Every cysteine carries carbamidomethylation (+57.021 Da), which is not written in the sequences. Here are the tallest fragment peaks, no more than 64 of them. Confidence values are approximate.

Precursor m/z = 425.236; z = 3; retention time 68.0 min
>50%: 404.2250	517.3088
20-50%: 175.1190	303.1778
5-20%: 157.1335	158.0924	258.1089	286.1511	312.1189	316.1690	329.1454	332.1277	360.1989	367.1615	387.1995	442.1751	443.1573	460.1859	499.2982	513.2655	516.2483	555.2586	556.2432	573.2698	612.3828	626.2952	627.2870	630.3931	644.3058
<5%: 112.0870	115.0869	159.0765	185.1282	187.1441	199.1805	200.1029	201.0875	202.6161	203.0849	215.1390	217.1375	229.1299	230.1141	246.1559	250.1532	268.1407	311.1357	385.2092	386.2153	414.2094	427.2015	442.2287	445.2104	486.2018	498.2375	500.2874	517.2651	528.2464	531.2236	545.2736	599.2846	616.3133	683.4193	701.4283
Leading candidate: QEAMLAILTGAR - 0.99
PTMs: none | Molecular formula: C54H96N16O17S | Monoisotopic mass: 1272.6860 Da | Cleavages seen: 10 of 11 | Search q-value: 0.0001 | Source protein: Nicotinate-nucleotide--dimethylbenzimidazole phosphoribosyltransferase (cobT, A0A857DIK5) | Species: Dehalobacter restrictus | Observed mass: 1272.686 Da | Residues whose order the peaks leave open: Q1-E2
Peaks accounted for: [(175.1190, "y1"), (246.1559, "y2"), (303.1778, "y3"), (404.2250, "y4"), (202.6161, "y4^2"), (517.3088, "y5"), (630.3931, "y6"), (701.4283, "y7"), (258.1089, "b2"), (329.1454, "b3"), (460.1859, "b4"), (573.2698, "b5"), (644.3058, "b6"), (158.0924, "y1-NH3"), (229.1299, "y2-NH3"), (286.1511, "y3-NH3"), (386.2153, "y4-H2O"), (387.1995, "y4-NH3"), (499.2982, "y5-H2O"), (500.2874, "y5-NH3"), (250.1532, "y5-H2O^2"), (612.3828, "y6-H2O"), (683.4193, "y7-H2O"), (311.1357, "b3-H2O"), (312.1189, "b3-NH3"), (442.1751, "b4-H2O"), (443.1573, "b4-NH3"), (555.2586, "b5-H2O"), (556.2432, "b5-NH3"), (626.2952, "b6-H2O"), (230.1141, "a2"), (545.2736, "a5"), (616.3133, "a6"), (157.1335, "internal LA-CO"), (159.0765, "internal TG"), (185.1282, "internal LA"), (187.1441, "internal LT-CO"), (201.0875, "internal EA"), (203.0849, "internal AM"), (215.1390, "internal LT"), (316.1690, "internal AML"), (332.1277, "internal EAM"), (445.2104, "internal EAML"), (112.0870, "imm. R-NH3")]

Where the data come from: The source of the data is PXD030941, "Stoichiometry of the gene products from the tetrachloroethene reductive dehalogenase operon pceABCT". Material from Dehalobacter restrictus was analysed. Protein digestion was performed with trypsin. Measured on Orbitrap Exploris 480 (HCD).